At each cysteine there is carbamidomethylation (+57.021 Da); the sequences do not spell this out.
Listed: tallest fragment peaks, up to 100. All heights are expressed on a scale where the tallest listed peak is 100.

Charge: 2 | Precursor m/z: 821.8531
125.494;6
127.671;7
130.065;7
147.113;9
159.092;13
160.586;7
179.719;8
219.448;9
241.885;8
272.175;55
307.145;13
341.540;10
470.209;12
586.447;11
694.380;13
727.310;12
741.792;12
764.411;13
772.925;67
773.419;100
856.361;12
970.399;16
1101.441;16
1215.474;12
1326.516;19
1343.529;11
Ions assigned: 147.11 (y1+ +K), 307.15 (y2+ +C), 470.21 (y3+ +Y), 727.31 (y5+ +QE), 856.36 (y6+ +E), 970.40 (y7+ +N), 1101.44 (y8+ +M), 1215.47 (y9+ +N), 1343.53 (y10+ +Q), 1326.52 (y10-NH3+), 272.18 (a2+), 159.09 (immonium W)
Interpretation: WLQNMNEQEYCK (confidence 99%)
Modified residues: only the fixed ones
Molecular formula: C70H103N19O23S2
Explained intensity: 42%
Bonds covered: 9 of 11
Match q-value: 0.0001
Source protein: Glutathione S-transferase 1-like (LOC113503312, A0A7E5WJU8)
Location: 188-199
Protein's organism: Trichoplusia ni
Precursor neutral mass: 1641.692 Da
Residues whose order the peaks leave open: W1-L2, Q8-E9

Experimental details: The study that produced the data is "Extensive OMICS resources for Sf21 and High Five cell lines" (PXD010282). The study's record names Spodoptera frugiperda and Trichoplusia ni. Experimental condition: strain: High Five; material: cells; extract: tryptic peptides, high pH reversed-phase prefractionated; method: MaxQuant Andromeda peak list, HCD FTMS. The proteins had been digested by trypsin. Fragments with a clear isotope pattern were recalculated as singly charged ions.